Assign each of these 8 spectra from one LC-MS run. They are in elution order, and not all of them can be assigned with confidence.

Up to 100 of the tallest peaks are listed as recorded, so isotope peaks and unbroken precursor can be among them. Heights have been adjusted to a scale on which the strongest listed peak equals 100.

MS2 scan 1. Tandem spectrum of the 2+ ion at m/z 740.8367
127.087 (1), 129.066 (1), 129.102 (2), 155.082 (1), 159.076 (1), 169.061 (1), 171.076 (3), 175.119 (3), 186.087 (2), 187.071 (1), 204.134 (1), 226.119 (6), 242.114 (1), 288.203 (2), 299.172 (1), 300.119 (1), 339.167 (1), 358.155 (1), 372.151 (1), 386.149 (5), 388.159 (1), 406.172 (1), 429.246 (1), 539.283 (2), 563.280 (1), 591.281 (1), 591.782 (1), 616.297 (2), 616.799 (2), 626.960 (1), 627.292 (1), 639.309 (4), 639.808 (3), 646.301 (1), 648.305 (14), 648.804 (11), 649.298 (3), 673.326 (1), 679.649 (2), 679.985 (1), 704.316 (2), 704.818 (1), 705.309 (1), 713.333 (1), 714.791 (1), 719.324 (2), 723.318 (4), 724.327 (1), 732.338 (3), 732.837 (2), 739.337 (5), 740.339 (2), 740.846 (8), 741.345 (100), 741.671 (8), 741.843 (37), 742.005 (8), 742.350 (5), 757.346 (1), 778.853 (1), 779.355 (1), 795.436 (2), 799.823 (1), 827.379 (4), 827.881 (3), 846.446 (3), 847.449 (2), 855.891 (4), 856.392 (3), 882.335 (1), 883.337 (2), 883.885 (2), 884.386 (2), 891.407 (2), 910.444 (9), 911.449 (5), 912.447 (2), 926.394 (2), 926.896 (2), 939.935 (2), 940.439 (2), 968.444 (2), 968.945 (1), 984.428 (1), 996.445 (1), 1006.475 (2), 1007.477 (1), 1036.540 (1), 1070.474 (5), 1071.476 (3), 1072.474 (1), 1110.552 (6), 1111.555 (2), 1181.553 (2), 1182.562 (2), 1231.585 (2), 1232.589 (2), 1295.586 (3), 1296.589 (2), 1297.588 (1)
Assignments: 175.119 y1+, 910.444 y7+, 1070.474 y8+, 1295.586 y10+, 186.087 b2+, 846.446 y7-CH4SO+, 1006.475 y8-CH4SO+, 1231.585 y10-CH4SO+, 169.061 b2-NH3+, 386.149 internal PQC[Carbamidomethyl], 847.449 y7-CH4SO+ iso1, 911.449 y7+ iso1, 912.447 y7+ iso2, 1007.477 y8-CH4SO+ iso1, 1071.476 y8+ iso1, 1072.474 y8+ iso2, 1232.589 y10-CH4SO+ iso1, 1296.589 y10+ iso1, 1297.588 y10+ iso2
Candidate sequences:
1. GQPQC[Carbamidomethyl]PQSIM[Oxidation]YR (good)
Elemental formula: C61H97N19O20S2; Bonds covered: 4 of 11; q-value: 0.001; From protein: EMILIN-1 (EMILIN1, Q9Y6C2); Measured neutral mass: 1479.659 Da; Termini: one end was not made by the enzyme

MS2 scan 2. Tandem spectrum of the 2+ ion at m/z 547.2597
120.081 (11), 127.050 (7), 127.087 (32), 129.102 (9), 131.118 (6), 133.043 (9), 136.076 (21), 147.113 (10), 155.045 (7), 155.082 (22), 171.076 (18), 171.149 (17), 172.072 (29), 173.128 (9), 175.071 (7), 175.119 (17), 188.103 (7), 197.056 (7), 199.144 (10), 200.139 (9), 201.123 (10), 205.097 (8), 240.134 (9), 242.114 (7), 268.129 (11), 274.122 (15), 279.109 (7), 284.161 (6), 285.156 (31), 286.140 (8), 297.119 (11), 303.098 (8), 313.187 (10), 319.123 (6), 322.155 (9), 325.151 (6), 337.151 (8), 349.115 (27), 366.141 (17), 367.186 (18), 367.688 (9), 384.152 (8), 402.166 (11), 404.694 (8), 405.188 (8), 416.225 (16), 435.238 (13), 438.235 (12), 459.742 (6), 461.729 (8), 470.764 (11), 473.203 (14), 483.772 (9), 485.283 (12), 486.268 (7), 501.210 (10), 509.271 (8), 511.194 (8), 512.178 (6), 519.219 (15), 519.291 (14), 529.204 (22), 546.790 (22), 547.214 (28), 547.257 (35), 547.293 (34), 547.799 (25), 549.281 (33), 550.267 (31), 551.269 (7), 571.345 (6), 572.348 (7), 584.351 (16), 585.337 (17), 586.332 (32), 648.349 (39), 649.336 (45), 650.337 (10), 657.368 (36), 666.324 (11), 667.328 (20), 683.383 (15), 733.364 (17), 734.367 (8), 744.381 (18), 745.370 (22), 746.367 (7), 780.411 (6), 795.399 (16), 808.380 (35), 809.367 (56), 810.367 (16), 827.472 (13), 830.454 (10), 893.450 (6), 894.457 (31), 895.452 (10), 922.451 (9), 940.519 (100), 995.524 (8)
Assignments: 175.119 y1+, 322.155 y2+, 435.238 y3+, 550.267 y4+, 649.336 y5+, 809.367 y6+, 405.188 y6++, 922.451 y7+, 461.729 y7++, 172.072 b2+, 285.156 b3+, 486.268 y4-CH4SO+, 585.337 y5-CH4SO+, 745.370 y6-CH4SO+, 155.045 b2-NH3+, 268.129 b3-NH3+, 133.043 imm. C(cam), 551.269 y4+ iso1, 650.337 y5+ iso1, 746.367 y6-CH4SO+ iso1, 810.367 y6+ iso1
Candidate sequences:
1. GNLC[Carbamidomethyl]VN[Deamidated]LM[Oxidation]R (firm)
Elemental formula: C43H76N14O15S2; Bonds covered: 7 of 8; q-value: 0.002; From protein: Complement C1q subcomponent subunit B (C1QB, P02746); Measured neutral mass: 1092.505 Da

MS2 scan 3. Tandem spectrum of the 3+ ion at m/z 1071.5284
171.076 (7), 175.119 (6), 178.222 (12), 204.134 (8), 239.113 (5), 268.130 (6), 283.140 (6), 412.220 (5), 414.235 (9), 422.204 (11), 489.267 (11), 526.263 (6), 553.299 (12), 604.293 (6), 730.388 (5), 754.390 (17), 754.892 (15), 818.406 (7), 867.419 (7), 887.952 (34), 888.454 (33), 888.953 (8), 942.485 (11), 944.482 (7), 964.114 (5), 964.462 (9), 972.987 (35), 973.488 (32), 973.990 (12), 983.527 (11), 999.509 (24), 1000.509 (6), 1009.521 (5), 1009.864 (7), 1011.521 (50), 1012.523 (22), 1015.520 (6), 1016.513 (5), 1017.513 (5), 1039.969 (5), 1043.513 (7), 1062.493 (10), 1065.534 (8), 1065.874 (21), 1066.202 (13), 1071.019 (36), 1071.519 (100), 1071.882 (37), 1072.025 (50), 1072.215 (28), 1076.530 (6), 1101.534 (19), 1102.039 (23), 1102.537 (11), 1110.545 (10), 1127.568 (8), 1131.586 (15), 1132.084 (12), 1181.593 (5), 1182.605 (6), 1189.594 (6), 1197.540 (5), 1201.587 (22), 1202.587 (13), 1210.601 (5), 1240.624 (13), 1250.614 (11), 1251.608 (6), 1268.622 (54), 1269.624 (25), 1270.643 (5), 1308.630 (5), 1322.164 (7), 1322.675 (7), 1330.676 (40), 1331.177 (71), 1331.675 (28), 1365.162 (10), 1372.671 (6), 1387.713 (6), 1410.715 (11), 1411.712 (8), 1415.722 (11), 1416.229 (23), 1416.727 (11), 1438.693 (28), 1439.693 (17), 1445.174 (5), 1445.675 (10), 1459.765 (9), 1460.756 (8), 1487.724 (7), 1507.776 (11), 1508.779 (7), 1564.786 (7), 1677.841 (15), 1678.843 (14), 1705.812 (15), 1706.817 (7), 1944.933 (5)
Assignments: 204.134 y2+, 489.267 y5+, 604.293 y6+, 942.485 y10+, 999.509 y11+, 1127.568 y12+, 1410.715 y15+, 1507.776 y16+, 1564.786 y17+, 1677.841 y18+, 887.952 y19++, 972.987 y21++, 1101.534 y24++, 754.390 b8+, 1011.521 b11+, 1181.593 b13+, 1268.622 b14+, 1438.693 b16+, 1705.812 b19+, 1043.513 b23++, 414.235 y4-H2O+, 1110.545 y12-NH3+, 1250.614 b14-H2O+, 983.527 a11+, 1240.624 a14+, 1065.534 p-H2O+++, 171.076 internal P[Oxidation]G, 268.130 internal P[Oxidation]GP, 283.140 internal QGP, 412.220 internal P[Oxidation]GIQ, 888.454 y19++ iso1, 888.953 y19++ iso2, 973.488 y21++ iso1, 973.990 y21++ iso2, 1000.509 y11+ iso1, 1012.523 b11+ iso1, 1065.874 p-H2O+++ iso1, 1066.202 p-H2O+++ iso2, 1102.039 y24++ iso1, 1102.537 y24++ iso2, 1182.605 b13+ iso1, 1251.608 b14-H2O+ iso1, 1269.624 b14+ iso1, 1411.712 y15+ iso1, 1439.693 b16+ iso1, 1508.779 y16+ iso1, 1678.843 y18+ iso1, 1706.817 b19+ iso1
Candidate sequences:
1. GSEGIRGPSGLP[Oxidation]GSP[Oxidation]GPP[Oxidation]GPP[Oxidation]GIQGPAGLDGLDGK (tentative)
Measured neutral mass: 3211.563 Da

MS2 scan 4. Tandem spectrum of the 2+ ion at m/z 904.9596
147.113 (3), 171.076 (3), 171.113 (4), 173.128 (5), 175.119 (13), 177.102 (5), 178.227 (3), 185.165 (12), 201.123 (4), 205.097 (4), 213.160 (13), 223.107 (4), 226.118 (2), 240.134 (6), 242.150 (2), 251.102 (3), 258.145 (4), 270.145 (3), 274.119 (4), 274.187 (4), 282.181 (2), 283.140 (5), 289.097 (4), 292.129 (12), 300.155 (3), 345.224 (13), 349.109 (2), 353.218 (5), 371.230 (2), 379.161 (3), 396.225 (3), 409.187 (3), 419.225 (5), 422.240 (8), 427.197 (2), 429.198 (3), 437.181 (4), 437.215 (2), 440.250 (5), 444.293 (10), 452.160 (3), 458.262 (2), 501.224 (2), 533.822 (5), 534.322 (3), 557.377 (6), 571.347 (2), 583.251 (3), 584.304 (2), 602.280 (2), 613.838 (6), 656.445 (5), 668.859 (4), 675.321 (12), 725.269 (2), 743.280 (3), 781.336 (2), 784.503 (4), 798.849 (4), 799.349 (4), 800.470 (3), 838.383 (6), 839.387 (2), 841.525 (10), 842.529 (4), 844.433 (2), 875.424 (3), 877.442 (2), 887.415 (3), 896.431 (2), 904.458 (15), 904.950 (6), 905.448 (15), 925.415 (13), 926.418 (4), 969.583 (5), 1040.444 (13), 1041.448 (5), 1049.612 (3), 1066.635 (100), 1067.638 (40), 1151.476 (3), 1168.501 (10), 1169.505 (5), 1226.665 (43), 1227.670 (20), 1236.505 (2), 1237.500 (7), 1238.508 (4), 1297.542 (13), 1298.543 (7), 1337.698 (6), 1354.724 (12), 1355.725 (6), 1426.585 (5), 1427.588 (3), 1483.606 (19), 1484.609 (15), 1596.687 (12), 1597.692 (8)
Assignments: 175.119 y1+, 274.187 y2+, 345.224 y3+, 444.293 y4+, 557.377 y5+, 656.445 y6+, 784.503 y7+, 841.525 y8+, 969.583 y9+, 1066.635 y10+, 533.822 y10++, 1226.665 y11+, 613.838 y11++, 1354.724 y12+, 205.097 b2+, 292.129 b3+, 583.251 b5+, 743.280 b6+, 1049.612 y10-NH3+, 1337.698 y12-NH3+, 274.119 b3-H2O+, 437.181 b4-H2O+, 725.269 b6-H2O+, 177.102 a2+, 171.113 internal VA, 185.165 internal VI-CO, 213.160 internal VI, 223.107 internal SY-CO, 226.118 internal PQ, 251.102 internal SY, 283.140 internal PQG, 289.097 internal QC[Carbamidomethyl], 379.161 internal SYQ, 452.160 internal YQC[Carbamidomethyl], 534.322 y10++ iso1, 842.529 y8+ iso1, 1067.638 y10+ iso1, 1227.670 y11+ iso1, 1355.725 y12+ iso1
Candidate sequences:
1. GFSYQC[Carbamidomethyl]PQGQVIVAVR (firm)
Elemental formula: C80H125N23O23S; Bonds covered: 14 of 15; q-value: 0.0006; From protein: Dermatopontin (DPT, Q07507); Measured neutral mass: 1807.905 Da; Termini: one end was not made by the enzyme

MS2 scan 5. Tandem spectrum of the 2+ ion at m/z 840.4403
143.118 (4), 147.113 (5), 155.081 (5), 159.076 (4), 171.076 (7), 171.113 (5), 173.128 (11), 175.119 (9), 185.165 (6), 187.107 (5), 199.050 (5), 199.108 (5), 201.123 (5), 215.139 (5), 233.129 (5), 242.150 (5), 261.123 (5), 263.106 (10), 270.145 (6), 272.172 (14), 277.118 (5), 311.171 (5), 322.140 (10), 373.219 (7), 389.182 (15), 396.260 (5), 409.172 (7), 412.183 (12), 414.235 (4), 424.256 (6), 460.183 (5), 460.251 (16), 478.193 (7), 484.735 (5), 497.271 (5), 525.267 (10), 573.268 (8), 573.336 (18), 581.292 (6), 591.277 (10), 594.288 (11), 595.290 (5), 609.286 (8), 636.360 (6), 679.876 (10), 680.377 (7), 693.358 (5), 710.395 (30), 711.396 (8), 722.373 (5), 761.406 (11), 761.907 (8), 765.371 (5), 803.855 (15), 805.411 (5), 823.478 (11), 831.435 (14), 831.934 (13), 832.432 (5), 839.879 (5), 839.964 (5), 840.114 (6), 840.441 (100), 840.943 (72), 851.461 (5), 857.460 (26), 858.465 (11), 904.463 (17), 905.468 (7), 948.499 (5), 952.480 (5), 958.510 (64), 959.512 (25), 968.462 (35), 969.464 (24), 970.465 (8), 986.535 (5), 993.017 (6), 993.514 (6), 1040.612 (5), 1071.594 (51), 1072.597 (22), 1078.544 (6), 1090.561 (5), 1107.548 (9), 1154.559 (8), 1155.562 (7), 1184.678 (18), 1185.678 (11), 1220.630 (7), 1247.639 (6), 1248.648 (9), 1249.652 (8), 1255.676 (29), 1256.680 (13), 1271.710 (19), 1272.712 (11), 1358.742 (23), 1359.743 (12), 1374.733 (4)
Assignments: 175.119 y1+, 272.172 y2+, 373.219 y3+, 460.251 y4+, 573.336 y5+, 710.395 y6+, 857.460 y7+, 958.510 y8+, 1071.594 y9+, 1184.678 y10+, 1271.710 y11+, 636.360 y11++, 1358.742 y12+, 679.876 y12++, 761.406 y13++, 159.076 b2+, 322.140 b3+, 409.172 b4+, 609.286 b6+, 722.373 b7+, 1107.548 b10+, 1220.630 b11+, 478.193 b5-H2O+, 591.277 b6-H2O+, 805.411 b8-H2O+, 952.480 b9-H2O+, 581.292 a6+, 831.435 p-H2O++, 840.441 p++, 171.113 internal TP-CO, 173.128 internal SL-CO, 199.108 internal TP, 201.123 internal SL, 215.139 internal LT, 680.377 y12++ iso1, 711.396 y6+ iso1, 761.907 y13++ iso1, 831.934 p-H2O++ iso1, 832.432 p-H2O++ iso2, 840.943 p++ iso1, 858.465 y7+ iso1, 959.512 y8+ iso1, 1072.597 y9+ iso1, 1185.678 y10+ iso1, 1272.712 y11+ iso1, 1359.743 y12+ iso1
Candidate sequences:
1. SAYSSLLTFHLSTPR (firm)
Elemental formula: C76H118N20O23; Bonds covered: 13 of 14; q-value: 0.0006; From protein: Inhibin beta E chain (INHBE, P58166); Measured neutral mass: 1678.866 Da; Termini: one end was not made by the enzyme

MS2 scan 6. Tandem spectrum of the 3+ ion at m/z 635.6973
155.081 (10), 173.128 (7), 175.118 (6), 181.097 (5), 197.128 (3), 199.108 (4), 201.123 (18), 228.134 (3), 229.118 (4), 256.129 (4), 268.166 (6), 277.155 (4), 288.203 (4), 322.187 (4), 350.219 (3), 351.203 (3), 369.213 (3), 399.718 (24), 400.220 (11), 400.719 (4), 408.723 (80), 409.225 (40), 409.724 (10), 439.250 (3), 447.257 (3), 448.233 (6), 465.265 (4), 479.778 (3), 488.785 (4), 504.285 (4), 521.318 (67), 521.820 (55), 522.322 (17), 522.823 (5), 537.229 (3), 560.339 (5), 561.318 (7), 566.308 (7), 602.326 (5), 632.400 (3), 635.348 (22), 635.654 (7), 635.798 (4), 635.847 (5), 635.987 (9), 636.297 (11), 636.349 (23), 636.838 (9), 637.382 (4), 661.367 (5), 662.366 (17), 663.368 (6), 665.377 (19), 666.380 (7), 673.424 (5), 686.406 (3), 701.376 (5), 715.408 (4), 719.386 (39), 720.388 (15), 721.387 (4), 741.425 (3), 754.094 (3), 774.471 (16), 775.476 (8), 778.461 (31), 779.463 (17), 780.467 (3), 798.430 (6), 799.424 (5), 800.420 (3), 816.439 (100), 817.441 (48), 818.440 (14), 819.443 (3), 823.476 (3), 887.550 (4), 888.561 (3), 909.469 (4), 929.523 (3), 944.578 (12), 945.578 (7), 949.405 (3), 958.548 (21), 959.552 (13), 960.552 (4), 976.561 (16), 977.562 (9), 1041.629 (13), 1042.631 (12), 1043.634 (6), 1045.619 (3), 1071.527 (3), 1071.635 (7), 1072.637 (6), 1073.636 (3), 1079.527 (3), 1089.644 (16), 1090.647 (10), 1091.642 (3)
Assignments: 175.118 y1+, 288.203 y2+, 448.233 y3+, 561.318 y4+, 662.366 y5+, 719.386 y6+, 816.439 y7+, 408.723 y7++, 929.523 y8+, 465.265 y8++, 566.308 b4+, 665.377 b5+, 778.461 b6+, 976.561 b8+, 488.785 b8++, 1089.644 b9+, 701.376 y6-H2O+, 798.430 y7-H2O+, 399.718 y7-H2O++, 958.548 b8-H2O+, 479.778 b8-H2O++, 1071.635 b9-H2O+, 637.382 a5+, 155.081 internal PG, 181.097 internal PT-H2O, 199.108 internal PT, 256.129 internal PGT, 268.166 internal LPG, 350.219 internal LHV, 369.213 internal TLPG, 400.220 y7-H2O++ iso1, 400.719 y7-H2O++ iso2, 409.225 y7++ iso1, 409.724 y7++ iso2, 663.368 y5+ iso1, 666.380 b5+ iso1, 720.388 y6+ iso1, 721.387 y6+ iso2, 779.463 b6+ iso1, 780.467 b6+ iso2, 817.441 y7+ iso1, 818.440 y7+ iso2, 819.443 y7+ iso3, 959.552 b8-H2O+ iso1, 960.552 b8-H2O+ iso2, 977.562 b8+ iso1, 1072.637 b9-H2O+ iso1, 1073.636 b9-H2O+ iso2, 1090.647 b9+ iso1, 1091.642 b9+ iso2
Candidate sequences:
1. LW[Oxidation]LHVLPTLPGTLC[Carbamidomethyl]LR (fair)
Measured neutral mass: 1904.070 Da

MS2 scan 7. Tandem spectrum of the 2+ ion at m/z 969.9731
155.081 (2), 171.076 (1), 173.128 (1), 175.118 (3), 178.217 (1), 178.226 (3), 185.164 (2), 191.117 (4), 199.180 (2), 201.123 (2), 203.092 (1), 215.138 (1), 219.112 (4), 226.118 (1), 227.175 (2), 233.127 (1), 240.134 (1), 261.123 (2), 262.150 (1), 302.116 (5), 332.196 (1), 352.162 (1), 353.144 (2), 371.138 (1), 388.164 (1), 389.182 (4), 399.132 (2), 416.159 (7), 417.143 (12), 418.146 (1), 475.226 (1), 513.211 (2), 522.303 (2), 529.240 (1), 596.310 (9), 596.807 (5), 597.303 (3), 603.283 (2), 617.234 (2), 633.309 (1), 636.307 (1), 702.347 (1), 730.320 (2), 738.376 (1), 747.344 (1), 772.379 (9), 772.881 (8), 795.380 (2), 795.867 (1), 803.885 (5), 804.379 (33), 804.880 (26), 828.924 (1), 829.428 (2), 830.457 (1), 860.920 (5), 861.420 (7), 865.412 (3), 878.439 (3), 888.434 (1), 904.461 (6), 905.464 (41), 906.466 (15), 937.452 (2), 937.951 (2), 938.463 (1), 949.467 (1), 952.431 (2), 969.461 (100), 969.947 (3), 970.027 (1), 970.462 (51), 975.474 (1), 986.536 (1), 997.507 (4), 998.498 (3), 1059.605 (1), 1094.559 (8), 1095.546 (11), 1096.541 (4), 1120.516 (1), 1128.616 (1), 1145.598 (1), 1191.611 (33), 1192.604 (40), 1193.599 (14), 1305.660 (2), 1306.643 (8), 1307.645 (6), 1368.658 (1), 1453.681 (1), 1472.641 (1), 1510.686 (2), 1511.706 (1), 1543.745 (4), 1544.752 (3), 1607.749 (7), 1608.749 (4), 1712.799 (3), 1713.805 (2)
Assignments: 175.118 y1+, 262.150 y2+, 522.303 y4+, 997.507 y8+, 1094.559 y9+, 1191.611 y10+, 596.310 y10++, 1306.643 y11+, 1453.681 y12+, 1510.686 y13+, 1607.749 y14+, 804.379 y14++, 860.920 y15++, 219.112 b2+, 332.196 b3+, 633.309 b6+, 747.344 y13-NH3++, 1543.745 y14-CH4SO+, 772.379 y14-CH4SO++, 795.380 y14-H2O++, 795.867 y14-NH3++, 828.924 y15-CH4SO++, 730.320 b7-H2O+, 878.439 b9-CH4SO+, 191.117 a2+, 302.116 internal PGM[Oxidation], 417.143 internal PGM[Oxidation]N[Deamidated], 418.146 internal PGM[Oxidation]N[Deamidated] iso1, 596.807 y10++ iso1, 597.303 y10++ iso2, 772.881 y14-CH4SO++ iso1, 804.880 y14++ iso1, 829.428 y15-CH4SO++ iso1, 861.420 y15++ iso1, 1307.645 y11+ iso1, 1544.752 y14-CH4SO+ iso1, 1608.749 y14+ iso1
Candidate sequences:
1. AFLPGM[Oxidation]N[Deamidated]PPPYSQFLSR (tentative)
2. AFLPGM[Oxidation]NPPPYSQ[Deamidated]FLSR (tentative)
Same sequence; the site is what is uncertain.
From protein: Fibroblast growth factor 23 (FGF23, Q9GZV9); Measured neutral mass: 1937.932 Da

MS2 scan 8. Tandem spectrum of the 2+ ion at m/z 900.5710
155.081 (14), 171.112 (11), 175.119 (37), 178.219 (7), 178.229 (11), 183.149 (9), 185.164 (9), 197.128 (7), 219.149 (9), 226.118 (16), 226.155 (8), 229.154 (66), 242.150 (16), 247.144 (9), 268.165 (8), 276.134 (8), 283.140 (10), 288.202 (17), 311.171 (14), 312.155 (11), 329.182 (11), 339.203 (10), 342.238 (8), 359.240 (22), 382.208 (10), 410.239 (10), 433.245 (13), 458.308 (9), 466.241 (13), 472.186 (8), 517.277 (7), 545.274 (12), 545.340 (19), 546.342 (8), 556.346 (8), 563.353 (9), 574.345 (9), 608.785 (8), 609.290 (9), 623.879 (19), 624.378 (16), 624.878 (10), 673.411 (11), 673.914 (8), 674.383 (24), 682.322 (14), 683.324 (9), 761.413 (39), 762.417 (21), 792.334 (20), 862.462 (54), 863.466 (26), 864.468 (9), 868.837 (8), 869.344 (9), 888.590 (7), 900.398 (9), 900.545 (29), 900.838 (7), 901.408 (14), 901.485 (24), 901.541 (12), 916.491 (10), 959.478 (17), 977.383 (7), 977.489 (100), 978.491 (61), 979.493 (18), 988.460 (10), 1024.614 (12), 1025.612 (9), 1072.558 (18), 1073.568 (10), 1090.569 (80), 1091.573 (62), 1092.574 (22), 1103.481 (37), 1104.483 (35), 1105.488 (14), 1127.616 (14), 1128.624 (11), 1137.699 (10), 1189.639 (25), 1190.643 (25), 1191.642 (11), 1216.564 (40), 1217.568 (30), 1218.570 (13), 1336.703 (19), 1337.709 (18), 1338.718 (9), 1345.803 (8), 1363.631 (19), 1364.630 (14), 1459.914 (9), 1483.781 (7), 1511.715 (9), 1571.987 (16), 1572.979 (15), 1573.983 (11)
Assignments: 229.154 y2+, 342.238 y3+, 556.346 b5+, 574.345 b11++, 623.879 b12++, 1345.803 b13+, 673.411 b13++, 1571.987 b15+, 624.378 b12++ iso1, 624.878 b12++ iso2, 673.914 b13++ iso1, 1572.979 b15+ iso1, 1573.983 b15+ iso2
Candidate sequences:
1. KSQLVQPVGPLVVLLPL (fair)
Measured neutral mass: 1799.127 Da

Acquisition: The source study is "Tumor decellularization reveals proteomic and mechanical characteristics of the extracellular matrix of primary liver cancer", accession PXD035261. Taxon: Homo sapiens. For digestion, trypsin was used. Which instrument and fragmentation? Orbitrap Fusion Lumos and HCD.